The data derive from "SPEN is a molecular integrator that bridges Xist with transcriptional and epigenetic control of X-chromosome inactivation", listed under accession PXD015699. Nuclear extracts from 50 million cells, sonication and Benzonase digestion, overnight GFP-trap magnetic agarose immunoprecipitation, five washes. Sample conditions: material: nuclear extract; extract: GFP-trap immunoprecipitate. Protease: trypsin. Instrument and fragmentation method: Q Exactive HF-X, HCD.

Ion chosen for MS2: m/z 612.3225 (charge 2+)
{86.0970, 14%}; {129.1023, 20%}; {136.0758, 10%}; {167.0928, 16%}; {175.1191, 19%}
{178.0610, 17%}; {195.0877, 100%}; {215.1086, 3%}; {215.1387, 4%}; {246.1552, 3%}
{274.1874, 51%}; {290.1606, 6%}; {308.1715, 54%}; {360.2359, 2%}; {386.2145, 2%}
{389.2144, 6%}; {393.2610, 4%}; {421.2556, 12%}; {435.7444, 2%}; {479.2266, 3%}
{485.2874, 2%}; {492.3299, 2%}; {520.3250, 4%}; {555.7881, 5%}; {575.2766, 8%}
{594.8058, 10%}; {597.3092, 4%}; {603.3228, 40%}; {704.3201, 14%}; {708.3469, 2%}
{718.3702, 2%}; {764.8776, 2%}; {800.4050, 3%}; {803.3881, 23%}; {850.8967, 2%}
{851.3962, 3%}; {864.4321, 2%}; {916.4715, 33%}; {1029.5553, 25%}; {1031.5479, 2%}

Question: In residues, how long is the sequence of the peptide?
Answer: 11 residues in total.

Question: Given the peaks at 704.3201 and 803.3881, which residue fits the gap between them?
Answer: Gap: 99.0680 | Match: valine (V) | Residue mass: 99.0684

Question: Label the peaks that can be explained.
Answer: y1 +R at 175.1191, y2 +V at 274.1874, y3 +D at 389.2144, y5 +AD at 575.2766, y6 +E at 704.3201, y7 +V at 803.3881, y8 +L at 916.4715, y9 +L at 1029.5553, b2 +GH at 195.0877, b3 +L at 308.1715, b4 +L at 421.2556, b5 +V at 520.3250, b3-H2O at 290.1606, a2 at 167.0928, a4 at 393.2610, a5 at 492.3299, precursor-H2O++ at 603.3228, imm. L/I at 86.0970

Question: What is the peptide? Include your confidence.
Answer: GHLLVEADDVR
Confidence in the match: very high

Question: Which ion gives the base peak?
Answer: You are looking at b2 at m/z 195.0877, which corresponds to the first 2 residues (GH), charge 1+.

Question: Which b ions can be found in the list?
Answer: b2, b3, b4 and b5.